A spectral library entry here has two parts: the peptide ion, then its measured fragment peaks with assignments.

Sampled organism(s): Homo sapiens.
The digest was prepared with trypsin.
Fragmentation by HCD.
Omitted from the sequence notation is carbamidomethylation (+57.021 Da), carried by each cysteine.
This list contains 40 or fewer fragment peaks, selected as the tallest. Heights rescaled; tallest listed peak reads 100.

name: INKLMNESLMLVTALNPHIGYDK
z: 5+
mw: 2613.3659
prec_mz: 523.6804
peak_mz, Int., Ion
102.055, 9, imm(E)
104.053, 59, imm(M)
108.044, 100, 
120.081, 33, 
129.102, 34, y1-H2O
130.086, 7, y1-NH3
136.075, 8, imm(Y)
145.097, 21, int. TA-CO
147.112, 10, y1
157.133, 9, int. AL-CO
173.092, 35, int. TA
173.128, 12, int. SL-CO
183.112, 8, int. SL-H2O
185.128, 7, int. AL
186.123, 6, 
201.122, 9, int. SL
217.135, 18, 
228.135, 11, b2
301.059, 11, 
366.685, 8, y6 2+
442.786, 8, 
465.735, 7, b8 2+
472.234, 7, y8 2+
482.223, 28, y4
505.102, 32, 
564.291, 7, y10 2+
595.306, 10, y5
596.602, 7, 
606.303, 9, y11-NH3 2+
614.814, 25, y11 2+
639.858, 8, 
684.304, 7, 
695.906, 6, 
732.368, 20, y6
829.414, 50, y7
930.462, 7, b8
943.456, 18, y8
1043.543, 9, b9
1174.577, 7, b10
2110.787, 7, 
END
Conf.: confident, 99%